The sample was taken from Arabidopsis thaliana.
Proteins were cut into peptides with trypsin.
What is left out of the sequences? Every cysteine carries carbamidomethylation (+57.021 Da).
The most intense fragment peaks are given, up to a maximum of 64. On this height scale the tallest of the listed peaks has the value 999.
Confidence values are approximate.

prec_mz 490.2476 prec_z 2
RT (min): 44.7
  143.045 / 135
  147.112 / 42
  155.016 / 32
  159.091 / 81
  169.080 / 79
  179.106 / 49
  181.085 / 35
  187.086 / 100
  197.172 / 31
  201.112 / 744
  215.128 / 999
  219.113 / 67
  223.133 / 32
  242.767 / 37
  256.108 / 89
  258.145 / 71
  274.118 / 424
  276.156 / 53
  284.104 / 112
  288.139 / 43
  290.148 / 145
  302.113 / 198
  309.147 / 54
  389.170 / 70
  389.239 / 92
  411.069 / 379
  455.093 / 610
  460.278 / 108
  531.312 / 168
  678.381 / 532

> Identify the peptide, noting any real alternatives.
- DWFAALEK | 99%

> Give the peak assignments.
y1 (147.112) | W immonium (159.091) | y2-H2O (258.145) | a2 (274.118) | y2 (276.156) | b2-H2O (284.104) | internal FAA (290.148) | b2 (302.113) | y3 (389.239) | y4 (460.278) | y5 (531.312) | y6 (678.381)

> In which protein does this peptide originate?
tRNA-binding domain-containing protein (AXX17_At2g37780, A0A178W0Z8), residues 71 to 78; it is shared, with other genes numbering 2.

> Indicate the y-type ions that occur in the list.
y1, y2, y3, y4, y5 and y6.

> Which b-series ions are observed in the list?
b2.

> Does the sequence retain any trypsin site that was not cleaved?
None.